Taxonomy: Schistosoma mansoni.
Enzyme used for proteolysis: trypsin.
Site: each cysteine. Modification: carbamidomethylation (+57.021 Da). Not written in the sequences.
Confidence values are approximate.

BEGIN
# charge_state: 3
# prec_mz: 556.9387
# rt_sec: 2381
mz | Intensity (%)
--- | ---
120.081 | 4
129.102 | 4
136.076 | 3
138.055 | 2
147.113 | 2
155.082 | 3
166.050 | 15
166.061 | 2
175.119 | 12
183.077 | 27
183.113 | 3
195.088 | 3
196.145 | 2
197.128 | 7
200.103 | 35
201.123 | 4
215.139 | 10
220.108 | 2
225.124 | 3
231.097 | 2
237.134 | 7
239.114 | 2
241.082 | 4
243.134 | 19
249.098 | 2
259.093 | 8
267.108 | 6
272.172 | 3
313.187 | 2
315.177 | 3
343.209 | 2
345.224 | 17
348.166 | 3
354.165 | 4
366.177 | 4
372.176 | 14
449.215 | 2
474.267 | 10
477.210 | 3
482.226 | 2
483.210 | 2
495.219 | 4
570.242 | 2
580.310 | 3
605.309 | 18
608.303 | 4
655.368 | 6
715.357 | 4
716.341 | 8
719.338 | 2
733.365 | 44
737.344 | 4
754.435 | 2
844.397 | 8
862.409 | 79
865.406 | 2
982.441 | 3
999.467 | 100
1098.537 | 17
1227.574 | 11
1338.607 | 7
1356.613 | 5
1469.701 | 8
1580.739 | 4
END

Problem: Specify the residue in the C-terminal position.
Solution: Arginine, R.

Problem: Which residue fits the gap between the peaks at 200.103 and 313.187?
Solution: Measured gap 113.084 versus residue mass 113.084: a match to leucine or isoleucine (L/I).

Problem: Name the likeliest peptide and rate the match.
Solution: AQLEEVHEQMEGLR (firm)

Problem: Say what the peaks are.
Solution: 175.119 [y1]; 345.224 [y3]; 474.267 [y4]; 605.309 [y5]; 733.365 [y6]; 862.409 [y7]; 999.467 [y8]; 1098.537 [y9]; 1227.574 [y10]; 1356.613 [y11]; 1469.701 [y12]; 200.103 [b2]; 313.187 [b3]; 715.357 [y6-H2O]; 716.341 [y6-NH3]; 844.397 [y7-H2O]; 982.441 [y8-NH3]; 1338.607 [y11-H2O]; 1580.739 [y13-NH3]; 183.077 [b2-NH3]; 215.139 [int. LE-CO]; 225.124 [int. LE-H2O]; 231.097 [int. EE-CO]; 237.134 [int. VH]; 239.114 [int. HE-CO]; 241.082 [int. EE-H2O]; 243.134 [int. LE]; 249.098 [int. HE-H2O]; 259.093 [int. EE]; 267.108 [int. HE]; 348.166 [int. EVH-H2O]; 354.165 [int. LEE-H2O]; 366.177 [int. EVH]; 372.176 [int. LEE]; 495.219 [int. EEVH]

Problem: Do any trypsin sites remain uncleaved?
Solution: The peptide contains none.

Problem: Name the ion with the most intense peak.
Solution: m/z 999.467 is identified as y8, representing the last 8 residues (HEQMEGLR), charge 1+.